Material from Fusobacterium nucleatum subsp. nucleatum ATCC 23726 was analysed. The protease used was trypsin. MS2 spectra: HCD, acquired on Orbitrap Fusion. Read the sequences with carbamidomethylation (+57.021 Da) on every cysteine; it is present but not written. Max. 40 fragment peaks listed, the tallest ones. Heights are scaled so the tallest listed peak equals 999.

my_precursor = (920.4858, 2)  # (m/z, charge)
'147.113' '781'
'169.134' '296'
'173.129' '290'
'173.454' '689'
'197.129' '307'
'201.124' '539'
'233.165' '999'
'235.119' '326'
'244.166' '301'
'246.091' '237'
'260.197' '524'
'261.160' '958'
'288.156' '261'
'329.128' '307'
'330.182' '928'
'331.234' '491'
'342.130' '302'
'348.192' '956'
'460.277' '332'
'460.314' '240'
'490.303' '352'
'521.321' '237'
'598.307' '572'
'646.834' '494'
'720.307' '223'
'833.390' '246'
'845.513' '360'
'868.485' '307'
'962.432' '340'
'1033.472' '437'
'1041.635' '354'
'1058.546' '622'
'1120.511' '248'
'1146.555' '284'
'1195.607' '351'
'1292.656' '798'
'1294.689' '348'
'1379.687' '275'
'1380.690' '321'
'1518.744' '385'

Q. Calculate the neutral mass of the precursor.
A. Mass (neutral) 1838.957 Da, computed as (m/z − 1.00728) × 2.

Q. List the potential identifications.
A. LFSISPHNQENLEAIK (confidence 0.99)

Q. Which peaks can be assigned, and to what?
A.
147.113 y1+
260.197 y2+
331.234 y3+
460.277 y4+
1058.546 y9+
1195.607 y10+
598.307 y10++
1292.656 y11+
646.834 y11++
1379.687 y12+
261.160 b2+
348.192 b3+
1380.690 b12+
330.182 b3-H2O+
233.165 a2+
173.129 int. SI-CO
201.124 int. SI
235.119 int. PH
288.156 int. SIS
720.307 int. PHNQEN

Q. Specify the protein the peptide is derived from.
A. N-acetylglucosamine-6-phosphate deacetylase (nagA, D5RCG4), residues 171 to 186.

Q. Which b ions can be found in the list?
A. b2, b3 and b12.